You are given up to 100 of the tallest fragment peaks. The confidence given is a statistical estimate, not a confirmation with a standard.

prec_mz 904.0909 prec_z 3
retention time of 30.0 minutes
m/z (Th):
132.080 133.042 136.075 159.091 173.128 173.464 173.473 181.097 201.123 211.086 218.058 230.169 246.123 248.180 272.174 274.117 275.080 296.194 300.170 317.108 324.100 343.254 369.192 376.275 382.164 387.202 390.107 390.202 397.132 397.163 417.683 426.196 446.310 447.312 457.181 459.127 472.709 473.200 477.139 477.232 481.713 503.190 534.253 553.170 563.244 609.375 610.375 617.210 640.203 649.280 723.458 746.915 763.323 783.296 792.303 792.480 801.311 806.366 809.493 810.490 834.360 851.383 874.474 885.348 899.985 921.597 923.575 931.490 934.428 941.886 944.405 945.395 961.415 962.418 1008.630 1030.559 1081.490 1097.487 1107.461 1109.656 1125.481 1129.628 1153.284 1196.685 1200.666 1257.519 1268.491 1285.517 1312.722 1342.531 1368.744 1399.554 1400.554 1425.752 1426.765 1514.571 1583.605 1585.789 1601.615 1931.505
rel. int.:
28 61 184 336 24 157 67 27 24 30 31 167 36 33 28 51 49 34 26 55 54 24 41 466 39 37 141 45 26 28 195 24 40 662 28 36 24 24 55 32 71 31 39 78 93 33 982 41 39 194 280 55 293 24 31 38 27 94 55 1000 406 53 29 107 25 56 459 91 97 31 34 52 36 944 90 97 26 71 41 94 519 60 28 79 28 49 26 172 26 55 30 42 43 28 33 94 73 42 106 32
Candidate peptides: {"(tmt)-C(cam)SGDNAQYC(cam)GGDSWLSLYAK(tmt)": "secure, 99%"}
Mods: a TMT 6/10/11-plex tag on the N-terminus, carbamidomethylation on C1, carbamidomethylation on C9 and a TMT 6/10/11-plex tag on K20
Precursor error: -2.2 ppm
Explained intensity: 80%
Bond coverage: 19 of 19
Protein's organism: Chaetomium thermophilum
Neutral mass: 2709.251 Da
Fragment annotation: y1 (376.275), y2 (447.312), y3 (610.375), y4 (723.458), y5 (810.490), y6 (923.575), y7 (1109.656), y8 (1196.685), y10 (1368.744), y11 (1425.752), y12 (1585.789), b1 (390.202), b2 (477.232), b3 (534.253), b4 (649.280), b5 (763.323), b6 (834.360), b7 (962.418), b8 (1125.481), b9 (1285.517), b10 (1342.531), b11 (1399.554), b12 (1514.571), b13 (1601.615), y5-18 (792.480), b7-18 (944.405), b7-17 (945.395), b8-18 (1107.461), b9-17 (1268.491), b13-18 (1583.605), a6 (806.366), a7 (934.428), a8 (1097.487), a9 (1257.519), internal-LS-28 (173.128), internal-LS (201.123), internal-C(cam)G (218.058), internal-SW-28 (246.123), internal-WL-28 (272.174), internal-SW (274.117), internal-C(cam)GG (275.080), internal-WL (300.170), internal-GGDS (317.108), internal-YC(cam) (324.100), internal-SWL-18 (369.192), internal-SWL (387.202), internal-C(cam)GGD (390.107), immonium C(cam) (133.042), immonium Y (136.075), immonium W (159.091), tag ion (230.169), b11 iso1 (1400.554), y11 iso1 (1426.765)

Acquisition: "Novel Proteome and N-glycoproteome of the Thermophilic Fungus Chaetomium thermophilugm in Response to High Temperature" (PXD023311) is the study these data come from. The sample was prepared from Thermochaetoides thermophila. Recorded for this sample: strain: CGMCC 3.17990; material: mycelium; medium: CCM medium; time: 3 days growth; temperature: 30, 50 and 55 °C mixed in one TMT set; fraction: 4. The proteins underwent trypsin digestion. These are HCD spectra acquired on Q Exactive Plus.